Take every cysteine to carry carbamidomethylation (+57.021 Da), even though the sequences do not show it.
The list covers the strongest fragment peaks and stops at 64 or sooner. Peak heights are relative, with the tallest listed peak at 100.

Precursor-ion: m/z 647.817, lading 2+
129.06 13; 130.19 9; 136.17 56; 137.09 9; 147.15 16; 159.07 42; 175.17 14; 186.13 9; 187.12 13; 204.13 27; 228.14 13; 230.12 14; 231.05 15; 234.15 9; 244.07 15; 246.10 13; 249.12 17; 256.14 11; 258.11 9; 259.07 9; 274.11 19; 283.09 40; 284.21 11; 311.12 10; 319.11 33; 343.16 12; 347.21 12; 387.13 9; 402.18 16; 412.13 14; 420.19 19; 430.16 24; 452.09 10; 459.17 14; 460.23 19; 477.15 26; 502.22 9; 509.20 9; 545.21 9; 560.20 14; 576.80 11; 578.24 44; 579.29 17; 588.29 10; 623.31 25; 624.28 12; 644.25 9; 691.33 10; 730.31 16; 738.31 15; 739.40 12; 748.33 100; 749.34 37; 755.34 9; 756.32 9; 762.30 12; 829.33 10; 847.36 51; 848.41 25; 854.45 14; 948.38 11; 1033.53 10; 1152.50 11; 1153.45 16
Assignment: SSSWVGITGTN[Deamidated]GK (prob. 0.99)
Mods: deamidation on N11
Molecular formula: C55H87N15O21
Calculated mass: 1293.6201 Da
Source protein: UDP-N-acetylmuramoylalanine--D-glutamate ligase (murD, Q10WA5)
Residues: 103-115
Protein's organism: Trichodesmium erythraeum
Neutral mass: 1293.619 Da
Residues whose order the peaks leave open: none
Fragment annotation:
ion	m/z
y8	748.33
y9	847.36
y6	578.24
immonium W	159.07
y8+i	749.34
y3	319.11
y2	204.13
y5	477.15
y9+i	848.41
b4-H2O	430.16
y4	420.19
y6+i	579.29
y4-H2O	402.18
y8-H2O	730.31
y1	147.15
b3-H2O	244.07
y5-H2O	459.17
y6-H2O	560.20
b2	175.17
y1-H2O	129.06
y10	1033.53
y7	691.33
y2-H2O	186.13
a3	234.15

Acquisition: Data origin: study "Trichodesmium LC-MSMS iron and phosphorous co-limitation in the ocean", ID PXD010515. The sample derives from Trichodesmium erythraeum IMS101. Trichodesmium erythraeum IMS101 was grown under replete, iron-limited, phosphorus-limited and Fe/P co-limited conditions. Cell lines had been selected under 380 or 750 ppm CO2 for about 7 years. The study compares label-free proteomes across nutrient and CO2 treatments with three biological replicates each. Sample details: strain: IMS101. Proteins were subjected to digestion with trypsin. Instrument for these spectra: Orbitrap Fusion. Low-resolution MS/MS; allow 0.5 m/z on fragment masses.